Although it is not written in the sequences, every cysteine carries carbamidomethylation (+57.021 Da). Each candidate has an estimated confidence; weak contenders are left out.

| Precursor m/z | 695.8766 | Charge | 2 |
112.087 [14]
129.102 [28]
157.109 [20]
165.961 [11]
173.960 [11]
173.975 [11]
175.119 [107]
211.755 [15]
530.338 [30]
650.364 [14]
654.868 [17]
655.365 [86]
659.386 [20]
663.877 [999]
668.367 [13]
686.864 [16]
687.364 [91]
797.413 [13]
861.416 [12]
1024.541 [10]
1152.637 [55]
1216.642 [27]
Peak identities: 663.88 is precursor-CH4SO²⁺, 175.12 is y1, 687.36 is precursor-NH3²⁺, 1152.64 is b11-CH4SO, 530.34 is y5, 1216.64 is b11, 659.39 is y6, 157.11 is y1-H2O, 686.86 is precursor-H2O²⁺, 112.09 is immonium R-NH3, 797.41 is b7-CH4SO, 861.42 is b7, 1024.54 is b10-CH4SO
Candidates: {"RM(+15.99)SLVEEGAVKR": 0.90}
Molecular formula: C57H103N19O19S; Calculated monoisotopic mass: 1389.7398 Da; Error: -0.9 ppm; Backbone bonds with an ion: 3 of 11; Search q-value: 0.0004; Order taken from the database: R1-E6, G8-K11

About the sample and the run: Biological source: Mus musculus. Peptides were produced with trypsin as the protease. Peptides were fragmented with HCD and the spectra were recorded on Q Exactive HF.